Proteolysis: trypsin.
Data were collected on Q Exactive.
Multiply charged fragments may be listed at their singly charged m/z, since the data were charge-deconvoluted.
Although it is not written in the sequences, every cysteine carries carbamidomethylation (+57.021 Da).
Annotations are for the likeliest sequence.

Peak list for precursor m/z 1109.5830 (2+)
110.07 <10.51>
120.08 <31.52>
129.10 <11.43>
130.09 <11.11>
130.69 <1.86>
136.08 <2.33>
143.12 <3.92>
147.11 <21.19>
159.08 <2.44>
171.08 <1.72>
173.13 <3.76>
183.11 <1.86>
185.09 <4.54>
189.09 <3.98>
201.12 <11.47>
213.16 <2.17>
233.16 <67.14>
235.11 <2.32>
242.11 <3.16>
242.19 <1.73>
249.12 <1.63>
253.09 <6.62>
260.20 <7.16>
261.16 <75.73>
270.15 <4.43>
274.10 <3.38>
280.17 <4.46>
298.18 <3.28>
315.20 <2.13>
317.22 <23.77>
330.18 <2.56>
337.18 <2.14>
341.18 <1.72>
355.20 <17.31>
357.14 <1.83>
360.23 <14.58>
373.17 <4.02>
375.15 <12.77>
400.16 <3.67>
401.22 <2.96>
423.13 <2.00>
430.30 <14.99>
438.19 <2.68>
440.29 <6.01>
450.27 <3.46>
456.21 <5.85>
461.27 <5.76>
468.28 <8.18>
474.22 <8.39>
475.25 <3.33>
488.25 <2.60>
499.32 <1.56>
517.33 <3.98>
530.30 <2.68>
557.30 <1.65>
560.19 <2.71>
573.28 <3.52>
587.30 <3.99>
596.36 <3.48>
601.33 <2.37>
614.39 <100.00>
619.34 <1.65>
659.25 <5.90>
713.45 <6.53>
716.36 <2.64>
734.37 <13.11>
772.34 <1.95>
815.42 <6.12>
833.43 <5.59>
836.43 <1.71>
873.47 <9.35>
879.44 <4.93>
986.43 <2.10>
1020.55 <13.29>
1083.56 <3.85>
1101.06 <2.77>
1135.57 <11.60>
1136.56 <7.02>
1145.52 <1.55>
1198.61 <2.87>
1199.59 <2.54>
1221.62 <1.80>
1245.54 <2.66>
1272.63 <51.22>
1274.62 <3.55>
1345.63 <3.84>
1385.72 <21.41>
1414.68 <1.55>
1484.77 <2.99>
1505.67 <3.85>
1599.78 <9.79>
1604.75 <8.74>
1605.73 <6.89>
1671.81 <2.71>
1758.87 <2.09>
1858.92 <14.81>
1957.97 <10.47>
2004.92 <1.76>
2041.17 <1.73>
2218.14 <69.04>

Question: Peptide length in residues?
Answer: Peptide length = 20 residues.

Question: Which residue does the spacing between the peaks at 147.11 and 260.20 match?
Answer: Gap 113.09: leucine or isoleucine (L/I), residue mass 113.08.

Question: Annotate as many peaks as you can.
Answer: 614.39 y6; 261.16 b2; 2218.14 prec; 233.16 a2; 1272.63 y11; 120.08 Imm-F; 317.22 y3; 1385.72 y12; 147.11 y1; 355.20 internal PSLG; 430.30 y4; 1858.92 y17; 360.23 b3; 1020.55 y9; 734.37 b7; 375.15 internal TSAD; 1135.57 y10; 201.12 internal VT; 129.10 y1-H2O; 130.09 y1-NH3; 110.07 Imm-H; 1957.97 y18; 1599.78 y14; 873.47 y8; 1604.75 b14; 468.28 internal PSLGL; 260.20 y2; 253.09 internal HD; 713.45 y7; 815.42 b8-H2O; 461.27 b4; 833.43 b8; 879.44 y16²⁺; 185.09 internal PS; 280.17 internal PSL-H2O; 373.17 internal SADV; 189.09 internal TS; 517.33 y5; 1083.56 b10; 173.13 internal VT-CO; 400.16 internal HDF; 596.36 y6-H2O; 274.10 internal SAD; 298.18 internal PSL; 1484.77 y13; 1198.61 b11; 1101.06 prec-NH3²⁺; 530.30 b5-H2O; 716.36 b7-H2O; 159.08 internal SA; 601.33 b6-H2O; 213.16 internal IV; 423.13 internal DFC; 183.11 internal VT-H2O; 242.19 y2-H2O; 171.08 internal TS-H2O; 619.34 b6; 499.32 y5-H2O

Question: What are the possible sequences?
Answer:
  FIVTSADVIHDFCVPSLGLK (prob. 99%)

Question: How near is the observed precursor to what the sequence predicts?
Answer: Calc. m/z 1109.5825, error +0.5 ppm.

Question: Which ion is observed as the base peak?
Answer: m/z 614.39 is assigned as y6, that is, the last 6 residues (PSLGLK), charge 1+.

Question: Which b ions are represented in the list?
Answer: b2, b3, b4, b6, b7, b8, b10, b11 and b14.